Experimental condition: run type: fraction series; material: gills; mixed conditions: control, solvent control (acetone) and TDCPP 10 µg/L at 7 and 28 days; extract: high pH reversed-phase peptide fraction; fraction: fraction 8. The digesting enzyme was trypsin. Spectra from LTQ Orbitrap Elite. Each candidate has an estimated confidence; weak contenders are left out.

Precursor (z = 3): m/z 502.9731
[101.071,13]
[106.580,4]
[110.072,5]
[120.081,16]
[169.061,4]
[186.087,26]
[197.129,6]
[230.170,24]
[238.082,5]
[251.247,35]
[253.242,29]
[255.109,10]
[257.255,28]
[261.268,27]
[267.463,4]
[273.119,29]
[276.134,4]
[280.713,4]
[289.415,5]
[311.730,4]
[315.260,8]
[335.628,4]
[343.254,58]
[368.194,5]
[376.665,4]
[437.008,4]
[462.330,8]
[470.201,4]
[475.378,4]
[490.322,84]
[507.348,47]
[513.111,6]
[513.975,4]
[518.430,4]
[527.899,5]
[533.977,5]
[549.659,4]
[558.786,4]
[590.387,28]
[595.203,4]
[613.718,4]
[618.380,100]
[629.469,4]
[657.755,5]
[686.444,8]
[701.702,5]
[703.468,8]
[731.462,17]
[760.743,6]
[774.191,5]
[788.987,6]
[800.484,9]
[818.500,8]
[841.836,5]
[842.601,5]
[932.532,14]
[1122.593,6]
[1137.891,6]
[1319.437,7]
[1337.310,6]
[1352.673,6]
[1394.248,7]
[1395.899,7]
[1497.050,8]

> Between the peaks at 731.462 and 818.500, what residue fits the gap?
Delta = 87.038; match: serine (S) (residue mass 87.032).

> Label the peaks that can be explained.
| m/z | ion |
|---|---|
| 343.254 | b1 +[TMT6plex]-L |
| 490.322 | b2 +F |
| 618.380 | b3 +Q |
| 731.462 | b4 +L |
| 818.500 | b5 +S |
| 932.532 | b6 +N |
| 800.484 | b5-H2O |
| 315.260 | a1 |
| 462.330 | a2 |
| 590.387 | a3 |
| 703.468 | a4 |
| 186.087 | internal-NA |
| 255.109 | internal-SNA-H2O |
| 273.119 | internal-SNA |
| 276.134 | internal-FQ |
| 101.071 | immonium Q |
| 120.081 | immonium F |
| 230.170 | tag ion |

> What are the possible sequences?
[TMT6plex]-LFQLSNAAGK[TMT6plex] (probable)

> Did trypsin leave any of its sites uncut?
No site was missed.